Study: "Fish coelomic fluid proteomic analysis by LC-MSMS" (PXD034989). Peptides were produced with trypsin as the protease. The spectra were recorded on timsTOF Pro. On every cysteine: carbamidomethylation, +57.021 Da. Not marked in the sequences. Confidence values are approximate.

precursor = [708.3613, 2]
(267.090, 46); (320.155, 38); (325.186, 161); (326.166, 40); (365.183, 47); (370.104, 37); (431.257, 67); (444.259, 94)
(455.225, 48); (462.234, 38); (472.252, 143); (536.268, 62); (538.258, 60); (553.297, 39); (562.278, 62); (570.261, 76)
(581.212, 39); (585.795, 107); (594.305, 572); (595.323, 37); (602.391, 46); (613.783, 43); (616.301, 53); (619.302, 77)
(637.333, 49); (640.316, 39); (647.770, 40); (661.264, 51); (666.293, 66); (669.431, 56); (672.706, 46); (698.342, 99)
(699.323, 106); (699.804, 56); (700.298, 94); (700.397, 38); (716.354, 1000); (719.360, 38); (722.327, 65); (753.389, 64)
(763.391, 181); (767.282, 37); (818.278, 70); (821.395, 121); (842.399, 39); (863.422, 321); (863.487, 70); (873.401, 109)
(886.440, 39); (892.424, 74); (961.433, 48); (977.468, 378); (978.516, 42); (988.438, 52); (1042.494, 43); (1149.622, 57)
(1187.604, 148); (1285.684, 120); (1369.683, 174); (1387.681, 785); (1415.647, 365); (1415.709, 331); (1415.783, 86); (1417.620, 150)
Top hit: VEPLNFPGTDAQK, probability 99%
Modified residues: none
Chemical formula: C63H98N16O21
Monoisotopic mass: 1414.7092 Da
Explained intensity: 47%
Backbone bonds with an ion: 7 of 12
Precursor neutral mass: 1414.708 Da
Stretches of unproven order: V1-E2, T9-K13
Identified fragments:
562.278,y5
619.302,y6 +G
716.354,y7 +P
863.422,y8 +F
977.468,y9 +N
1187.604,y11 +PL
594.305,y11 2+
326.166,b3 +VEP
553.297,b5 +LN
698.342,y7-H2O
699.323,y7-NH3
585.795,y11-NH3 2+
536.268,b5-NH3
1415.709,p
325.186,int PLN
472.252,int PLNF